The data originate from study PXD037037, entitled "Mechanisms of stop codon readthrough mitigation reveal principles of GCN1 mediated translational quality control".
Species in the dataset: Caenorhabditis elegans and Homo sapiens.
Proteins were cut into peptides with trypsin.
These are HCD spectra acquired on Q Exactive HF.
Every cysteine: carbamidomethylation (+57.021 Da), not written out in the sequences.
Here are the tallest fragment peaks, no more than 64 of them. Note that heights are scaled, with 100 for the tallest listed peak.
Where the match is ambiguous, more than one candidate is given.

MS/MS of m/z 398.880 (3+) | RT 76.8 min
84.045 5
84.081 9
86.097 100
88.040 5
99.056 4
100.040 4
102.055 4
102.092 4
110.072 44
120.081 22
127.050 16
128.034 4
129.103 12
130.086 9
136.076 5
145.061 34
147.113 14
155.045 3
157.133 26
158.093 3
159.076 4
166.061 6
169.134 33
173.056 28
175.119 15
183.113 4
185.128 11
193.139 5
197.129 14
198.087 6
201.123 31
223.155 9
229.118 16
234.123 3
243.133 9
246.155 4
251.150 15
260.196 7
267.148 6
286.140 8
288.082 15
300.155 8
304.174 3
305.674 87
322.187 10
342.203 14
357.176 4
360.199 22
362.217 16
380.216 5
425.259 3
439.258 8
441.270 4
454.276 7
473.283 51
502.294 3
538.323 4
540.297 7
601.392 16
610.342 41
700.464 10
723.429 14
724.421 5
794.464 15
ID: N(+0.98)GDIALHLNAR
Estimated confidence: 0.99
Calculated monoisotopic mass: 1193.6153 Da | Bond coverage: 10 of 10 | Protein: 32 kDa GBP (lec-2, Q20684) | Residues: 1153-1163 | Observed mass: 1193.618 Da | Order not fixed by the main ion series: none
Fragment annotation: y1 (175.12), y2 (246.16), y3 (360.20), y4 (473.28), y5 (610.34), y5^2 (305.67), y6 (723.43), y6^2 (362.22), y7 (794.46), y8^2 (454.28), y10^2 (540.30), b2 (173.06), b3 (288.08), y1-NH3 (158.09), b2-H2O (155.05), a1 (88.04), a2 (145.06), int IA-CO (157.13), int IA (185.13), int DI-CO (201.12), int LH-CO (223.16), int DI (229.12), int LH (251.15), int GDI (286.14), int DIA (300.16), int ALH (322.19), int GDIA (357.18), Imm-L/I (86.10), Imm-H (110.07)